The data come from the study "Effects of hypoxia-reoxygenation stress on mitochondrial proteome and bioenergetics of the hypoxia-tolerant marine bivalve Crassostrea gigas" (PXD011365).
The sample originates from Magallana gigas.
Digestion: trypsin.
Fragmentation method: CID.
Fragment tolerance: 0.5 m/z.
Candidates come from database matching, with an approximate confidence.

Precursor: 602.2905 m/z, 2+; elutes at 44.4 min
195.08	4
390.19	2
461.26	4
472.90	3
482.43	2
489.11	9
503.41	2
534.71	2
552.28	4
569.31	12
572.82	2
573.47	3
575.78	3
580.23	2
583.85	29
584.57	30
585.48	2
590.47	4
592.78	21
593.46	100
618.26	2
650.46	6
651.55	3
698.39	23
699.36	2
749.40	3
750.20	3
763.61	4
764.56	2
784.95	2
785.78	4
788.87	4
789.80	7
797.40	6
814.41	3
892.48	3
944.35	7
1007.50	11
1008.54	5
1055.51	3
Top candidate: QMFVESSTFK
Assignment confidence: secure, 99%
Modified residues: none
Chemical formula: C54H82N12O17S
Calculated mass: 1202.5642 Da
Precursor error: +1.9 ppm
Bonds covered: 5 of 9
Measured neutral mass: 1202.566 Da
Residues the ladder does not order: Q1-M2, S7-K10
Interpreted peaks:
b3-NH3: 390.19
y8 2+: 472.90
y4: 482.43
b4-NH3: 489.11
y5-NH3: 552.28
y5: 569.31
p-H2O 2+: 593.46
b5-NH3: 618.26
y6: 698.39
y6 13C: 699.36
y7: 797.40
b8-H2O: 892.48
y8: 944.35